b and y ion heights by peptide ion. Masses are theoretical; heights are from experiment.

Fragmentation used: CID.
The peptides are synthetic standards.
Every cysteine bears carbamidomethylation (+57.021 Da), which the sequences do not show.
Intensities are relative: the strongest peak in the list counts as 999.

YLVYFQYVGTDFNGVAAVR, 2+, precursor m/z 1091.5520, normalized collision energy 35
345.224 31 y3
376.223 27 b3
416.262 94 y4
515.330 19 y5
525.272 13 y10^2
539.286 25 b4
572.352 78 y6
603.317 20 y12^2
686.355 142 b5
686.394 142 y7
748.878 22 y14^2
814.413 129 b6
822.412 27 y15^2
833.463 197 y8
903.944 82 y16^2
948.490 288 y9
953.478 30 y17^2
977.477 343 b7
1010.020 71 y18^2
1049.537 366 y10
1076.545 431 b8
1106.559 999 y11
1133.567 105 b9
1205.627 322 y12
1234.614 66 b10
1349.641 88 b11
1368.691 251 y13
1496.710 202 b12
1496.749 202 y14
1610.753 33 b13
1643.818 72 y15
1667.774 14 b14
1766.842 66 b15
1806.881 38 y16
1837.880 46 b16
1905.949 2 y17

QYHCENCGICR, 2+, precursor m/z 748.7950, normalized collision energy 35
292.129 6 b2
335.150 42 y2
390.168 13 y6^2
429.188 61 b3
505.255 64 y4
525.182 8 b8^2
589.219 33 b4
603.234 999 y9^2
661.739 17 b10^2
665.286 55 y5
718.261 81 b5
779.329 152 y6
832.304 25 b6
908.371 115 y7
992.335 8 b7
1049.356 4 b8
1068.402 240 y8
1162.440 40 b9
1205.461 140 y9
1322.471 45 b10

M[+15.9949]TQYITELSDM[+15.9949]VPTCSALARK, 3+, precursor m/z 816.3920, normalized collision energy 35
244.171 14 y4^2
249.090 21 b2
303.214 18 y2
323.206 7 y6^2
374.251 29 y3
377.149 64 b3
403.221 44 y7^2
487.335 38 y4
502.271 151 y9^2
540.212 102 b4
558.372 34 y5
625.323 155 y11^2
645.404 60 y6
653.296 150 b5
726.353 205 y13^2
754.344 173 b6
782.895 178 y14^2
805.435 343 y7
847.416 234 y15^2
883.387 55 b7
897.940 999 y16^2
906.483 73 y8
954.482 691 y17^2
996.471 84 b8
1003.535 198 y9
1036.014 876 y18^2
1083.503 43 b9
1100.043 464 y19^2
1102.604 186 y10
1150.567 201 y20^2
1151.032 201 b20^2
1198.530 13 b10
1249.639 28 y11
1345.565 20 b11
1364.666 8 y12
1444.633 30 b12
1451.698 3 y13
1541.686 5 b13
1642.734 5 b14
1693.825 4 y15

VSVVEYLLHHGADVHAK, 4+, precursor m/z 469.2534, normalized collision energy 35
147.113 1 y1
152.097 1 y4^3
178.108 2 y3^2
187.108 65 b2
214.119 1 y6^3
218.150 5 y2
227.642 57 y4^2
233.126 2 y7^3
278.812 1 y8^3
285.156 2 y5^2
286.176 10 b3
320.674 1 y6^2
324.498 2 y9^3
349.185 6 y7^2
355.209 6 y3
362.193 12 y10^3
385.245 10 b4
393.217 3 b10^3
399.888 19 y11^3
412.224 4 b11^3
417.714 11 y8^2
435.903 7 b12^3
474.245 1 b13^3
486.244 22 y9^2
497.256 56 y13^3
507.268 2 b14^3
514.287 9 b5
520.792 4 b9^2
530.279 376 y14^3
552.955 9 b15^3
563.302 999 y15^3
569.304 7 y5
576.634 4 b16^3
589.322 3 b10^2
592.313 900 y16^3
599.328 45 y11^2
617.833 14 b11^2
640.341 2 y6
653.351 1 b12^2
677.350 13 b6
680.860 83 y12^2
697.363 8 y7
710.865 90 b13^2
745.381 120 y13^2
760.399 2 b14^2
790.435 6 b7
794.915 57 y14^2
834.422 4 y8
864.447 1 b16^2
903.519 1 b8
1040.578 1 b9
1084.565 1 y10
1234.658 1 b11

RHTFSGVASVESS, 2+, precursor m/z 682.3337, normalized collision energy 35
193.082 3 y2
294.167 36 b2
322.124 41 y3
343.672 4 b6^2
393.206 24 b7^2
395.215 22 b3
421.193 24 y4
428.725 58 b8^2
472.241 119 b9^2
508.225 74 y5
521.775 60 b10^2
542.283 68 b4
579.262 70 y6
586.296 999 b11^2
604.283 6 y12^2
629.812 514 b12^2
686.337 4 b6
735.352 17 y8
785.405 306 b7
822.384 30 y9
856.442 260 b8
943.474 134 b9
969.452 27 y10
1042.543 336 b10
1070.500 24 y11
1171.585 76 b11
1207.559 2 y12
1258.617 1 b12

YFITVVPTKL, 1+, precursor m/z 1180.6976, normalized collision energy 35
361.245 18 y3
424.223 36 b3
458.297 999 y4
525.271 42 b4
557.366 319 y5
624.339 202 b5
656.434 77 y6
723.408 172 b6
757.482 129 y7
820.460 9 b7
870.566 63 y8
921.508 28 b8
1017.634 8 y9
1049.603 100 b9

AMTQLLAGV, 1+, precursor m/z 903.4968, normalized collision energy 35
304.133 4 b3
359.229 5 y4
432.191 8 b4
472.313 36 y5
545.275 123 b5
600.372 20 y6
658.359 461 b6
701.419 112 y7
729.396 999 b7
786.418 465 b8
832.460 2 y8